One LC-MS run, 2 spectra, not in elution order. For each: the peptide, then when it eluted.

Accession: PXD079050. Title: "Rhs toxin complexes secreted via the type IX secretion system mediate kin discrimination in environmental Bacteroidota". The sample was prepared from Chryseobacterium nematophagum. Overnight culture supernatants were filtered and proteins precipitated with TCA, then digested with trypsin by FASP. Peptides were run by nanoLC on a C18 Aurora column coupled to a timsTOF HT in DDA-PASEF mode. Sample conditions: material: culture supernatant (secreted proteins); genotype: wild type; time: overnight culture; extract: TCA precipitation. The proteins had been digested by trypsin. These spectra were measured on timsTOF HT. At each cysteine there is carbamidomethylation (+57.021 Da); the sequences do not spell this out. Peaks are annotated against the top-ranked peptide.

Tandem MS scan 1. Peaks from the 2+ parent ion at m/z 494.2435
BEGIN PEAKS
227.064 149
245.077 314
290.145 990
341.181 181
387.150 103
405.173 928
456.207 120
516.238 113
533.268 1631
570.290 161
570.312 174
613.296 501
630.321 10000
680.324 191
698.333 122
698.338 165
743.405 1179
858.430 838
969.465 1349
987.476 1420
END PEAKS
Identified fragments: y2 +DR = 290.145, y3 +N(deam) = 405.173, y4 +K = 533.268, y5 +P = 630.321, y6 +L = 743.405, y7 +D = 858.430, b2 +ED = 245.077, b6 = 698.333, y4-17 = 516.238, y5-17 = 613.296, b2-18 = 227.064, b6-18 = 680.324, parent = 987.476, internal PKN(deam) = 341.181, internal PKN(deam)D = 456.207
Likeliest peptide: EDLPKN(deam)DR
Confidence: high, 99%
tR = 17.8 min

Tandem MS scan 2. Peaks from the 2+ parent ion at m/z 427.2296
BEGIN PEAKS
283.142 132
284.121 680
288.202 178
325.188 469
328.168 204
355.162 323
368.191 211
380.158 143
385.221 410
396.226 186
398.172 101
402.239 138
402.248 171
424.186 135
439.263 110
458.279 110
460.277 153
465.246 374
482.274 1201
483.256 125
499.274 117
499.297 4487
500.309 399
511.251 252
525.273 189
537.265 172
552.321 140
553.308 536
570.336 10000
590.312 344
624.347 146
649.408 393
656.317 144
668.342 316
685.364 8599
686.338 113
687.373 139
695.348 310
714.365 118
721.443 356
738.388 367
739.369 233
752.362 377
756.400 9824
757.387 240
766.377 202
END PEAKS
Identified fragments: y2 +IR = 288.202, y3 +N = 402.248, y4 +P = 499.297, y5 +A = 570.336, y6 +D = 685.364, y7 +A = 756.400, b3 +PAD = 284.121, b4 +A = 355.162, y3-17 = 385.221, y4-17 = 482.274, y5-17 = 553.308, y6-17 = 668.342, y7-18 = 738.388, y7-17 = 739.369, internal APN = 283.142, internal PNI = 325.188, internal APNI = 396.226
Likeliest peptide: PADAPNIR
Confidence: high, 99%
tR = 25.4 min